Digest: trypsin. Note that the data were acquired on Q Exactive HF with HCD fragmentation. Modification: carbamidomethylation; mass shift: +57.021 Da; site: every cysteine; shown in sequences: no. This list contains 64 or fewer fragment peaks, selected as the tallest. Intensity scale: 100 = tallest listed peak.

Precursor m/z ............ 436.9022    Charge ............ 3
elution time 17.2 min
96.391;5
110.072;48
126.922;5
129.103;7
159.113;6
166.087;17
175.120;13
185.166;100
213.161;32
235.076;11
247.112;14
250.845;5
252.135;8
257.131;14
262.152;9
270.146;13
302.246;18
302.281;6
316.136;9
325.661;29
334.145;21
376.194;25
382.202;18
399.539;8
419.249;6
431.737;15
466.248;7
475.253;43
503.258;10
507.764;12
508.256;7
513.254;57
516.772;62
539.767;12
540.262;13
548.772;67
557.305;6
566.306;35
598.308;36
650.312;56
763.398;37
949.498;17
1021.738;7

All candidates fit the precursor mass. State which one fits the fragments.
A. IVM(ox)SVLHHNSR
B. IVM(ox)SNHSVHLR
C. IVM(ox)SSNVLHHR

Answer: A

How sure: 0.99
Peak labels: {"175.120": "y1", "262.152": "y2", "376.194": "y3", "513.254": "y4", "257.131": "y4^2", "650.312": "y5", "325.661": "y5^2", "763.398": "y6", "382.202": "y6^2", "431.737": "y7^2", "949.498": "y8", "475.253": "y8^2", "548.772": "y9^2", "598.308": "y10^2", "213.161": "b2", "466.248": "y8-H2O^2", "516.772": "y9-CH4SO^2", "539.767": "y9-H2O^2", "540.262": "y9-NH3^2", "566.306": "y10-CH4SO^2", "185.166": "a2", "235.076": "int M(ox)S", "247.112": "int VM(ox)", "316.136": "int VM(ox)S-H2O", "334.145": "int VM(ox)S", "110.072": "H immonium"}